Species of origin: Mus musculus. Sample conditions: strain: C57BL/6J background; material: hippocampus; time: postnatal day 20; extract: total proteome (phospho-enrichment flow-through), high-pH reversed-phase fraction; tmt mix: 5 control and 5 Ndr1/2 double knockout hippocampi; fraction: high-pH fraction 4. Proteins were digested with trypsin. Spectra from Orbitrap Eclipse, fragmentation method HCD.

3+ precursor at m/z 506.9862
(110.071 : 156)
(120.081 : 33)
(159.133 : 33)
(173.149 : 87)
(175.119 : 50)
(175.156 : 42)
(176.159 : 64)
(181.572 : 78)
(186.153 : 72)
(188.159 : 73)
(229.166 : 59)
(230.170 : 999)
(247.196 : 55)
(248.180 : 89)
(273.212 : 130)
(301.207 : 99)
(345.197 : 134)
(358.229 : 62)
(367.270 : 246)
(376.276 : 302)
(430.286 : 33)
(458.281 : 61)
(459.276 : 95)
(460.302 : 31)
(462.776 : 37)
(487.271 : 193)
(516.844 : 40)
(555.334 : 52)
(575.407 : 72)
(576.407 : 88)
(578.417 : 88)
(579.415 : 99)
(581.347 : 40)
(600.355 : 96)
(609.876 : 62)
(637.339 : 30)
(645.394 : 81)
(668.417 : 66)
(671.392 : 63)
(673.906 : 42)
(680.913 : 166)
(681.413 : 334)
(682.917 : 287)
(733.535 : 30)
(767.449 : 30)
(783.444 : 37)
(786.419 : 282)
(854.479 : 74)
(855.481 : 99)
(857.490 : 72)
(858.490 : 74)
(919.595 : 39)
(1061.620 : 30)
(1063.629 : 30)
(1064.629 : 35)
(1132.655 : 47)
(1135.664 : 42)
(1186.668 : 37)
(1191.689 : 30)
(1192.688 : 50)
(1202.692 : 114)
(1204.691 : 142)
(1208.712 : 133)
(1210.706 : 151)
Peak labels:
tag ion 230.170
y1 376.276
b6 786.419
y2^2 367.270
b3 487.271
a1 273.212
b1 301.207
b4 600.355
a3 459.276
b5 671.392
y7^2 609.876
b2 358.229
y5^2 516.844
y4 919.595
y4^2 460.302
y2 733.535
Peptide: (+229.16)-AGELADK(+229.16)K(+229.16) (99%)
Modified residues: a TMT 6/10/11-plex tag on the N-terminus, a TMT 6/10/11-plex tag on K7 and a TMT 6/10/11-plex tag on K8; Elemental formula: C59[13C]12H122N13[15N]3O19; Error: -1.2 ppm; Precursor neutral mass: 1517.937 Da; Order not shown by the fragments: none